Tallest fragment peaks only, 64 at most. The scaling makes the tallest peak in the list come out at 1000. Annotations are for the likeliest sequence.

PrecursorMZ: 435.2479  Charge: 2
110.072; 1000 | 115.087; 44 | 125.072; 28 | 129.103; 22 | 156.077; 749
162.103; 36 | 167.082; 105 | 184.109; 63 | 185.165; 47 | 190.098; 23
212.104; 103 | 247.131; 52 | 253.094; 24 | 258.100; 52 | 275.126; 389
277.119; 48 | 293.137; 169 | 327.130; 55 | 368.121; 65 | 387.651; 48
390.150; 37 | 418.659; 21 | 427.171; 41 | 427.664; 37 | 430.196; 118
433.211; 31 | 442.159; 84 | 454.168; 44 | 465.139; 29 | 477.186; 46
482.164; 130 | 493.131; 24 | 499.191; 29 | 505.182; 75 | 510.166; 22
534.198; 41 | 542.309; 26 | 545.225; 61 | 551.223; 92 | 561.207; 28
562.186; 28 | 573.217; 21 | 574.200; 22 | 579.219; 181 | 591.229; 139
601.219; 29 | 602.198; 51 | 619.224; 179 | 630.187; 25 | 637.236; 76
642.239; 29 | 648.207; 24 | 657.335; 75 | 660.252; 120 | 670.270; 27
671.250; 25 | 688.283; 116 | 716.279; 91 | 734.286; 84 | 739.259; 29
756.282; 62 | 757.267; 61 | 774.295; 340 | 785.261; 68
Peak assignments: 542.309 y5, 657.335 y6 +D, 185.165 a2
Best match: VIDNGVPR (prob. 90%)
Chemical formula: C37H64N12O12 | Error: +5.3 ppm | Intensity explained: 2% | Bond coverage: 2 of 7 | Protein match: Uncharacterized ABC transporter ATP-binding protein YDR061W (YDR061W, Q12298) | Location: 364-371 | Taxon: Saccharomyces cerevisiae | Precursor neutral mass: 868.481 Da | Stretches of unproven order: V1-I2, N4-R8

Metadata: Sample source (organism): Saccharomyces cerevisiae. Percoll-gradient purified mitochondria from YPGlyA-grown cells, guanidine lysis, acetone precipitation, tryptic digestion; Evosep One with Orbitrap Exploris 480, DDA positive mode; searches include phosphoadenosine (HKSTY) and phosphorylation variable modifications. Conditions of this sample: material: mitochondria; genotype: fmp40 deletion; method: Orbitrap Exploris 480, DDA positive mode. Protease used: trypsin. Fragmentation type: HCD.